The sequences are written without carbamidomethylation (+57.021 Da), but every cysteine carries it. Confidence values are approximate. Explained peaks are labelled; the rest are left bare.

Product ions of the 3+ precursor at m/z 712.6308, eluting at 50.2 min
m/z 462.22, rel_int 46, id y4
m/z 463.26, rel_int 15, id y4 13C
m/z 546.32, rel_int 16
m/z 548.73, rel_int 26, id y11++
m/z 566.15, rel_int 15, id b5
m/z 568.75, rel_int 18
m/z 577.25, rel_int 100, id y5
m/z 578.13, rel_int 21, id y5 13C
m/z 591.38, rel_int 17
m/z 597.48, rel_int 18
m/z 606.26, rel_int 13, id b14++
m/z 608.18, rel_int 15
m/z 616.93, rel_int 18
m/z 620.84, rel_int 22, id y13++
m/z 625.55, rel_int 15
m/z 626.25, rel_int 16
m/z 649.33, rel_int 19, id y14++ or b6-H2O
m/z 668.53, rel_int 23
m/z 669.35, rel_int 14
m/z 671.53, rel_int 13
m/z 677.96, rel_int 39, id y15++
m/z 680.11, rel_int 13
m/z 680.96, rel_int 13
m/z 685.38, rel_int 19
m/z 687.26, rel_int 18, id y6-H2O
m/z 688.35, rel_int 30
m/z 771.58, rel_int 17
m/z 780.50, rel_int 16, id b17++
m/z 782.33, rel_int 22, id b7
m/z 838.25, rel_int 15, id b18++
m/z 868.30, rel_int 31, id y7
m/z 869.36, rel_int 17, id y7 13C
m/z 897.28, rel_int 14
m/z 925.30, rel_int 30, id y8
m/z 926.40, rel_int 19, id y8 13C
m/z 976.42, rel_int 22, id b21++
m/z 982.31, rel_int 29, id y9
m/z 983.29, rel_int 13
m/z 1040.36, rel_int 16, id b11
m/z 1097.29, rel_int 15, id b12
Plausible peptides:
* HQGGWTDGGSGGGGGYQDGGYR[Label:13C(6)15N(4)] [confident, 99%]
Modified residues: a heavy SILAC label on R22 | Elemental formula: C82[13C]6H120N26[15N]4O33 | Monoisotopic mass: 2134.8717 Da | Explained intensity: 65% | Neutral mass: 2134.871 Da

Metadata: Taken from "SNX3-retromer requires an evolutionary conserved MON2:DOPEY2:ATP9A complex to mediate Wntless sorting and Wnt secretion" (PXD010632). The specimen is from Homo sapiens. Experimental condition: strain: RPE-1; material: cell lysate; extract: GFP nanotrap immunoprecipitation; silac channels: GFP (light), GFP-SNX3 (medium), GFP-SNX12 (heavy). The peptides result from digestion with trypsin. Tandem mass spectra were obtained on LTQ Orbitrap Velos by means of CID fragmentation. Fragment m/z values are accurate only to about 0.5.